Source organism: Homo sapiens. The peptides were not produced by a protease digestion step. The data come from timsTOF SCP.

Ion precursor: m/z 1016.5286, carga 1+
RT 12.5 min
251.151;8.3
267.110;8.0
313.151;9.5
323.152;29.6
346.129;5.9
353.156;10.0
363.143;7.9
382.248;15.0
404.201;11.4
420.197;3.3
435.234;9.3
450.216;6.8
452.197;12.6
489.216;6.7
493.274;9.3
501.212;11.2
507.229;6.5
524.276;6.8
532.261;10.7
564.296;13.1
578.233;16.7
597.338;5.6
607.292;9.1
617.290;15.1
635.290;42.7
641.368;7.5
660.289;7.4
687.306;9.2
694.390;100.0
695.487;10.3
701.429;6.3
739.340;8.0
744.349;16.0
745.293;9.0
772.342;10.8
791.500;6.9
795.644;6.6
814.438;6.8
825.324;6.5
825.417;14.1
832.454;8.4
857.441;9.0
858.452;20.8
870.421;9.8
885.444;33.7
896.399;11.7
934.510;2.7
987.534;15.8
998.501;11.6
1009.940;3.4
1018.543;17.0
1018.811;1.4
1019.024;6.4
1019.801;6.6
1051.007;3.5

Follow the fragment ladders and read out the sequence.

The precursor, m/z 1016.5286 with charge state 1+, has neutral mass 1015.521 Da.

y series, read from the C-terminus, starting from water plus a proton (19.018):
y ion 382.248: +363.230 = unidentified residues
y ion 597.338: +215.090 = a mass that would fit N + T, or Q + S
y ion 694.390: +97.052 = P
From the end of the y ladder to the whole peptide (MH+): 322.14 = unidentified residues

For the b series, read from the N-terminus and start from a proton (1.007):
b ion 323.152: +322.145 = unidentified residues
b ion 420.197: +97.045 = P
b ion 507.229: +87.032 = S
b ion 635.290: +128.061 = Q
b ion 772.342: +137.052 = H
b ion 885.444: +113.102 = L/I
End of the b ladder to MH+ - H2O: 113.07 = L/I

Combined: (322.145 Da)PSQHLL. These steps give only the mass of each gap. Mass does not tell L from I, so L stands for either.

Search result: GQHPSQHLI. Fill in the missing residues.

- GQH: calculated 322.139, observed 322.145
Peptide mass: 1015.520 Da (calculated).

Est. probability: 0.99
Peak labels: y6 694.390; b6 635.290; b8 885.444; b3 323.152; a7 744.349; b6-18 617.290; y3 382.248; precursor-18 998.501; b7 772.342; internal-SQH 353.156; internal-PSQ 313.151; y4-17 493.274; a6 607.292; a8 857.441; internal-HL 251.151; y7-17 814.438; internal-QHPS 450.216; b5-18 489.216; b5 507.229; y5 597.338; b4 420.197